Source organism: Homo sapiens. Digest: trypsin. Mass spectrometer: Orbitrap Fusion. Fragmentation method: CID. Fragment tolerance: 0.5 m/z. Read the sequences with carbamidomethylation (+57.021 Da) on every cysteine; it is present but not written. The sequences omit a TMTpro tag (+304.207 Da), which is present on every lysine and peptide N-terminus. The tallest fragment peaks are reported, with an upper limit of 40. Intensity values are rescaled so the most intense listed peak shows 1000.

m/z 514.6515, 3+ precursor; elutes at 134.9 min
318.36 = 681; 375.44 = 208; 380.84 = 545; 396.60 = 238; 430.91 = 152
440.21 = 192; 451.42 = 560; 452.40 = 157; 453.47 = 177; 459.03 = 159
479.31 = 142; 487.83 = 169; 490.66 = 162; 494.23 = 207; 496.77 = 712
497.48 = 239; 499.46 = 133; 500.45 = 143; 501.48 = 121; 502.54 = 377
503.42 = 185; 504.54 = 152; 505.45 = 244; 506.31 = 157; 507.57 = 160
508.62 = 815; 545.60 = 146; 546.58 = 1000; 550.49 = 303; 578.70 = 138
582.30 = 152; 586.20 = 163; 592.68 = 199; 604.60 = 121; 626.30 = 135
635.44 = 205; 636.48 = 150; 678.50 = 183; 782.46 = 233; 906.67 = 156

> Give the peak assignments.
{"451.42": "y1 +K", "550.49": "y2 +V", "380.84": "y4^2 +PL", "635.44": "b3 +GLC", "318.36": "b3^2", "782.46": "b4 +F", "440.21": "b5^2 +P", "496.77": "b6^2 +L", "546.58": "b7^2 +V", "452.40": "y1 iso1"}

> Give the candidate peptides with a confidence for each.
GLCFPLVK
Reliability: 98%
Runners-up: none close

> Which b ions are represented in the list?
b3, b4, b5, b6 and b7.

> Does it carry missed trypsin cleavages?
Missed sites: 0.

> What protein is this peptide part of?
Adenosine 3'-phospho 5'-phosphosulfate transporter 1 (SLC35B2, Q8TB61), residues 71 to 78.

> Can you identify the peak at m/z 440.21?
What appears at m/z 440.21 is b5^2, namely the first 5 residues (GLCFP), charge 2+.